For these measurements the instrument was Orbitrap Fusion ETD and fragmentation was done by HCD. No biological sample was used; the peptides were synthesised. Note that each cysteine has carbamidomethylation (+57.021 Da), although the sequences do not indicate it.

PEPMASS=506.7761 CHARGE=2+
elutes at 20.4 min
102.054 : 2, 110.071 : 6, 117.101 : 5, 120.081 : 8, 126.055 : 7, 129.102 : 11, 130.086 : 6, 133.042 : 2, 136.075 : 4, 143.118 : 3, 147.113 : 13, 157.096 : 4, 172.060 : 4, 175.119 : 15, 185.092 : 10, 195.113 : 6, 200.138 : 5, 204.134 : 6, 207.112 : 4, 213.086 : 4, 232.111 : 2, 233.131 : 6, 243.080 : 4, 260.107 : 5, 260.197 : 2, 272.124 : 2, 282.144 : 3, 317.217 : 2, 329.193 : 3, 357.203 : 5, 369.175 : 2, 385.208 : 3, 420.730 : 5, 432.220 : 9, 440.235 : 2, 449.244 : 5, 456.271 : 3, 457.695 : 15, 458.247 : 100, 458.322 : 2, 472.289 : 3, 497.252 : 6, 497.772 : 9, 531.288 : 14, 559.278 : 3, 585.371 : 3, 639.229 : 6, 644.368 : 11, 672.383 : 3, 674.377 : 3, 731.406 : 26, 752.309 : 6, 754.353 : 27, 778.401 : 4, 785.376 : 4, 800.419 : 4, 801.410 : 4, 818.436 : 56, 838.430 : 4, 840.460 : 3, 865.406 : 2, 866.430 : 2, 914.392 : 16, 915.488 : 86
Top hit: PPSSLVQER (99%)
Formula: C43H73N13O15
Calculated monoisotopic mass: 1011.5349 Da
Explained intensity: 62%
Neutral mass: 1011.538 Da
Peaks accounted for:
* 102.054 = immonium E
* 157.096 = int(PS-CO)
* 175.119 = y1
* 185.092 = int(PS)
* 195.113 = b2
* 272.124 = int(PSS)
* 282.144 = b3
* 357.203 = y6-H2O 2+
* 369.175 = b4
* 385.208 = int(PSSL)
* 432.220 = y3
* 449.244 = y8-H2O 2+
* 458.247 = y8 2+
* 497.772 = precursor-H2O 2+
* 531.288 = y4
* 644.368 = y5
* 731.406 = y6
* 800.419 = y7-H2O
* 801.410 = y7-NH3
* 818.436 = y7
* 838.430 = b8
* 915.488 = y8